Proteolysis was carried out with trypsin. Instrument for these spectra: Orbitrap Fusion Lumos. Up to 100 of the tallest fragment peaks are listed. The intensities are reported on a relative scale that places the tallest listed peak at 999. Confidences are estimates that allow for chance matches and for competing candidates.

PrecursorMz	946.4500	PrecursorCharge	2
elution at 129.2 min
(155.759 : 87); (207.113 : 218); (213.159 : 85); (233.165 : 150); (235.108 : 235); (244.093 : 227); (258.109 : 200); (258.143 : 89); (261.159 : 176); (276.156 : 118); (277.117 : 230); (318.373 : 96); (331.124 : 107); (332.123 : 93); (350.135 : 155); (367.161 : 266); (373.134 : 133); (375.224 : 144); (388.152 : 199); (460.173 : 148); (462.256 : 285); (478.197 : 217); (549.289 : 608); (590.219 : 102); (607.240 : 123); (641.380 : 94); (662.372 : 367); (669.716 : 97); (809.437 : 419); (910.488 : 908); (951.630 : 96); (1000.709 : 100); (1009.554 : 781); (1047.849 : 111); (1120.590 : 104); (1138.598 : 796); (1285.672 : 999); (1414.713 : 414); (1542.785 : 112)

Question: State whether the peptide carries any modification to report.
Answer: Negative.

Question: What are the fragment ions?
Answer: 207.11 (a2) | 233.17 (int FL-CO) | 235.11 (b2) | 244.09 (int DQ) | 258.11 (int QE) | 258.14 (y2-H2O) | 261.16 (int FL) | 276.16 (y2) | 277.12 (int EF) | 331.12 (int SDQ) | 332.12 (b3-H2O) | 350.14 (b3) | 373.13 (int DQE) | 375.22 (y3) | 462.26 (y4) | 478.20 (b4) | 549.29 (y5) | 607.24 (b5) | 662.37 (y6) | 809.44 (y7) | 910.49 (y8) | 1009.55 (y9) | 1120.59 (y10-H2O) | 1138.60 (y10) | 1285.67 (y11) | 1414.71 (y12)

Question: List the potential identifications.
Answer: FSDQEFEVTFLSSVEK (firm, 99%)